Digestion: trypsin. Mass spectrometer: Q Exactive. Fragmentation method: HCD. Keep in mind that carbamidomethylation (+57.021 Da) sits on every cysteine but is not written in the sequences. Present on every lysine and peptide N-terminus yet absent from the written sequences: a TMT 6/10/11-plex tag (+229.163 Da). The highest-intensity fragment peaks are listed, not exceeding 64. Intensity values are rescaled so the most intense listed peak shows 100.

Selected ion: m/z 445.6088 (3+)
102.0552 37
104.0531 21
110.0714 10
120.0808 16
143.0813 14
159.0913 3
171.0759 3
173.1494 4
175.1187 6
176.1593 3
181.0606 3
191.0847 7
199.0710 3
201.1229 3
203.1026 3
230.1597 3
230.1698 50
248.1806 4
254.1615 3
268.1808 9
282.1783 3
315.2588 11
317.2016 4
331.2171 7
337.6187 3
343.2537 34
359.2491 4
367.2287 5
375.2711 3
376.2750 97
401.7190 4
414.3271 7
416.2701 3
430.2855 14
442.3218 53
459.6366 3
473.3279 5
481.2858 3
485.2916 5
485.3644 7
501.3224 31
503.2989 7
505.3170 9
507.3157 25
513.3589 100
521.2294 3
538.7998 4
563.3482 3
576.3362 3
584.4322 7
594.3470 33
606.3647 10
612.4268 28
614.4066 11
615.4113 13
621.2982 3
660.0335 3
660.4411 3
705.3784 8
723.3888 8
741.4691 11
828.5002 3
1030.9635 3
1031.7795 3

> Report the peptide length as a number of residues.
8 amino acid residues.

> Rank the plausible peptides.
1) LVAVESMK	0.99

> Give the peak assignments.
102.0552  immonium E
104.0531  immonium M
230.1698  intact tag
254.1615  y2^2
315.2588  a1
343.2537  b1
359.2491  y1-17
376.2750  y1
414.3271  a2
442.3218  b2
485.3644  a3
507.3157  y2
513.3589  b3
576.3362  y3-18
584.4322  a4
594.3470  y3
612.4268  b4
705.3784  y4-18
723.3888  y4
741.4691  b5
828.5002  b6